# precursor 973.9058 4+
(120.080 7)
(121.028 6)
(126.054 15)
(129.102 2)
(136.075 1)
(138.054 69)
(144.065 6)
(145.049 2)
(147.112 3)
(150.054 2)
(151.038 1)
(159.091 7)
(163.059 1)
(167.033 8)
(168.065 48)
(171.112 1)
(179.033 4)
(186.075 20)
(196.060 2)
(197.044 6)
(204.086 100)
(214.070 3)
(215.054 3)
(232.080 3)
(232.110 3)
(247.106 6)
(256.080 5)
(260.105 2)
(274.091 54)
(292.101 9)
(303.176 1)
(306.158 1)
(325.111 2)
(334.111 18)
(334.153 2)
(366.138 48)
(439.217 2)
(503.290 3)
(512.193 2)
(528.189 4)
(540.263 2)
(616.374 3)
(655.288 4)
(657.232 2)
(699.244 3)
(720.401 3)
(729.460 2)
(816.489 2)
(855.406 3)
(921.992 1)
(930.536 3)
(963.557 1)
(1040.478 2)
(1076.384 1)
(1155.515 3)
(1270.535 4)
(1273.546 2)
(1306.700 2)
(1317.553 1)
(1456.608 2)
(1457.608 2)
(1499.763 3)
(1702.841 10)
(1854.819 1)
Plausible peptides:
  C[Carbamidomethyl]VYN[Glycan:HexNAc5Hex4Fuc1NeuAc2]FSILTVQR with an M+1 precursor (confidence 90%)
Mods: carbamidomethylation on C1 and an N-glycan of composition HexNAc5Hex4Fuc1NeuAc2 on N4 | Matched intensity: 74% | Neutral mass: 3891.594 Da (M+1 peak)
Peak assignments:
* 120.080 = F immonium
* 136.075 = Y immonium
* 138.054 = HexNAc fragment
* 144.065 = HexNAc fragment
* 168.065 = HexNAc-2H2O
* 186.075 = HexNAc-H2O
* 204.086 = HexNAc
* 232.110 = a2
* 260.105 = b2
* 274.091 = NeuAc-H2O
* 292.101 = NeuAc
* 303.176 = y2
* 366.138 = HexHexNAc
* 503.290 = y4
* 512.193 = HexHexNAcFuc
* 528.189 = Hex2HexNAc
* 616.374 = y5
* 657.232 = HexHexNAcNeuAc
* 729.460 = y6
* 816.489 = y7
* 963.557 = y8
* 1499.763 = Y0
* 1702.841 = Y1

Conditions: The sample material stems from Equus caballus. 50 µg of each product digested by modified FASP (3K MWCO filter, DTT reduction, iodoacetamide alkylation) with trypsin or GluC for 16 h, C18 ZipTip desalting; LC-MS/MS on Q Exactive. The enzyme used for digestion was trypsin. MS instrument: Q Exactive.